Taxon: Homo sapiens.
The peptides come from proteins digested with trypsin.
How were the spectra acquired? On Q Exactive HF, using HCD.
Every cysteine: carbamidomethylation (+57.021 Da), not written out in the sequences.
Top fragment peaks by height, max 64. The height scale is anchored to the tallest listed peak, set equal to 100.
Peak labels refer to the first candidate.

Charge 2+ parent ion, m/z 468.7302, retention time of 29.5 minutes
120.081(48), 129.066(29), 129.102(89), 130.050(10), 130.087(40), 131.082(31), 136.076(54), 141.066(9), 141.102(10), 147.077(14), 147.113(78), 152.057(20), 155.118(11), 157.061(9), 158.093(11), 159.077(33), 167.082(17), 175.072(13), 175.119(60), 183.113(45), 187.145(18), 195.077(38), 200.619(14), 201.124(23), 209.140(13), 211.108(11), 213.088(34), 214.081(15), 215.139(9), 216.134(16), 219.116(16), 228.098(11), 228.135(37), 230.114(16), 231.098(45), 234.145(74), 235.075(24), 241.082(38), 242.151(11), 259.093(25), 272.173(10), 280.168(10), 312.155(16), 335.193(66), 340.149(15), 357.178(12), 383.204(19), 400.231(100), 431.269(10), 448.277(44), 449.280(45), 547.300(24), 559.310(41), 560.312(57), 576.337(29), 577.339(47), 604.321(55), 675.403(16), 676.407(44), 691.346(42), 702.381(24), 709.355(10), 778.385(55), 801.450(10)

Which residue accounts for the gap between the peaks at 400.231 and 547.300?
It works out to 147.069, which fits phenylalanine (F) (residue mass 147.068).

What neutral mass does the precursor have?
935.446 Da. Working: subtract the proton mass 1.00728 from the m/z, then multiply by 2.

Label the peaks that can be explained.
120.081 imm F; 131.082 a2; 141.066 b2-H2O; 158.093 y1-NH3; 159.077 b2; 175.119 y1; 228.098 b3-H2O; 383.204 y4-NH3; 400.231 y4; 547.300 y5; 604.321 y6; 691.346 y7; 778.385 y8

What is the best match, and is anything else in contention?
ASSSGFPGAR (prob. 99%)
Likely co-fragmented peptide: EEVQLTSK (2+, m/z 467.25): 147.113 y1; 234.145 y2; 259.093 b2; 335.193 y3; 448.277 y4; 576.337 y5; 675.403 y6